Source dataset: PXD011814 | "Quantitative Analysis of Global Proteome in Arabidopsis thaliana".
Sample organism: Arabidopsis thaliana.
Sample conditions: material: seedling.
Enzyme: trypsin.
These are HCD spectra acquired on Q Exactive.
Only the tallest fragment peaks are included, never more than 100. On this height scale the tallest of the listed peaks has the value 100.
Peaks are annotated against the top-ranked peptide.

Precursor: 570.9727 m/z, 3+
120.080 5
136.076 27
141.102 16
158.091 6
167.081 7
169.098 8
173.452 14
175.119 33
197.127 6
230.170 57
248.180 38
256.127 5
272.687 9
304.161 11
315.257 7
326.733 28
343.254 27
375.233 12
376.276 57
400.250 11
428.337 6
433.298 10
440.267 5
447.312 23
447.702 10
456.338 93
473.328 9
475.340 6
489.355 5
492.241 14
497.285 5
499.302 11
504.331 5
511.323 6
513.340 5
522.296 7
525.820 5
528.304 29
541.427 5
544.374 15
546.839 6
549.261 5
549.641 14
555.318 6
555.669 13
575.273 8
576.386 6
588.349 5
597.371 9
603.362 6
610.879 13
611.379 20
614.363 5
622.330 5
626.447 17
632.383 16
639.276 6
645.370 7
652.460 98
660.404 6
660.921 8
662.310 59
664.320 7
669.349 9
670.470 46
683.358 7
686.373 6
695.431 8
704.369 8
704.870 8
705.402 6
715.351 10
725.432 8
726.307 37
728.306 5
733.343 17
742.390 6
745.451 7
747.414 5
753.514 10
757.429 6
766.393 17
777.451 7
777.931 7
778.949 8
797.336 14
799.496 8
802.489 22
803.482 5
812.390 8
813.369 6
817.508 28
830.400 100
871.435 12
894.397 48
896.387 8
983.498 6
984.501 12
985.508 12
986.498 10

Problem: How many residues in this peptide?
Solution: Peptide length = 13 residues.

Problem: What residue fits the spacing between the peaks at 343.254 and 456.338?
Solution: Taking the difference yields 113.084, in agreement with leucine or isoleucine (L/I), residue mass 113.084.

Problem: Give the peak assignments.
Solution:
y1 +R 175.12
y2 +E 304.16
y4 +ST 492.24
y5 +M[Oxidation] 639.28
y6 +S 726.31
y8 +PA 894.40
y8++ 447.70
b1 +[TMT6plex]-L 343.25
b2 +I 456.34
b4 +IT 670.47
b5 +M[Oxidation] 817.51
y1-NH3 158.09
y6-CH4SO 662.31
y7-CH4SO 733.34
y8-CH4SO 830.40
b4-H2O 652.46
b5-H2O 799.50
a1 315.26
a3 541.43
p-CH4SO+++ 549.64
internal PAS 256.13
whole tag 230.17

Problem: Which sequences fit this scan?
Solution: [TMT6plex]-LIITM[Oxidation]PASM[Oxidation]STER (confidence 0.99)